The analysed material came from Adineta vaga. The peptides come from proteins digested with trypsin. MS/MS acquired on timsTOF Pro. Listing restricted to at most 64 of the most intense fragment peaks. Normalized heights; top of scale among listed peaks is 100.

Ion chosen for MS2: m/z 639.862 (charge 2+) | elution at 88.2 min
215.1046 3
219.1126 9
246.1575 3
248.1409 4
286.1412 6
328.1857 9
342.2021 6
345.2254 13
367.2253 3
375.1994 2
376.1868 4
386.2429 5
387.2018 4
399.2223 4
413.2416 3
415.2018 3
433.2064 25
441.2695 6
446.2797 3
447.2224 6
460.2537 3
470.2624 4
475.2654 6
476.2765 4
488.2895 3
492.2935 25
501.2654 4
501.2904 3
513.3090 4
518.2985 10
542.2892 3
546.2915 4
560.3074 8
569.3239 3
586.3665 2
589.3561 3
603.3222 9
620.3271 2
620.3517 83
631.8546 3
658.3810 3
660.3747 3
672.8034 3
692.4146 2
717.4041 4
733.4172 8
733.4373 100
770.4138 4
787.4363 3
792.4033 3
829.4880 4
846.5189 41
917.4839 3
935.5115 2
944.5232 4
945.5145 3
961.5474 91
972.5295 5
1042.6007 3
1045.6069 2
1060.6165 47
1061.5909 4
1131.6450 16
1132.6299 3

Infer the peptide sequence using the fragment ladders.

The neutral mass is 1277.709 Da for the 2+ precursor at m/z 639.862.

Reading the y ions from the C-terminus, with water plus a proton (19.018) as the start:
y2 246.1575: +227.1397 = a gap that could be A + R, or L/I + N, or Q + V
y3 345.2254: +99.0679 = V
y4 492.2935: +147.0681 = F
y5 620.3517: +128.0582 = Q
y6 733.4373: +113.0856 = L/I
y7 846.5189: +113.0816 = L/I
y8 961.5474: +115.0285 = D
y9 1060.6165: +99.0691 = V
y10 1131.6450: +71.0285 = A
Intact peptide (MH+) less the final y ion: 147.07 = F

Start at 1.007 (a proton) and follow the b series from the N-terminus:
b2 219.1126: +218.1053 = a gap that could be A + F
b4 433.2064: +214.0938 = a gap that could be D + V
b5 546.2915: +113.0851 = L/I
b7 787.4363: +241.1448 = a gap that could be L/I + Q

From these steps alone: FAVDLLQFV(227.1397 Da). Mass does not tell L from I, so L stands for either.

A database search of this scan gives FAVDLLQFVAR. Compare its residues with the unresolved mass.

The gap of 227.1397 is AR, calculated 227.138.
The whole peptide comes to 1277.713 Da, against 1277.709 measured.

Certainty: almost certain
Marked peaks:
733.4373,y6
961.5474,y8
620.3517,y5
1060.6165,y9
846.5189,y7
433.2064,b4
492.2935,y4
1131.6450,y10
345.2254,y3
518.2985,a5
603.3222,y5-NH3
219.1126,b2
328.1857,int. VDL
342.2021,int. DLL
286.1412,int. AVD
475.2654,y4-NH3
441.2695,int. VDLL
546.2915,b5
470.2624,int. DLLQ
770.4138,b7-NH3
944.5232,y8-NH3
399.2223,int. AVDL
829.4880,y7-NH3
1042.6007,y9-H2O
215.1046,int. VD
415.2018,b4-H2O
367.2253,y6^2+
488.2895,int. LQFV
787.4363,b7
917.4839,b8-NH3
246.1575,y2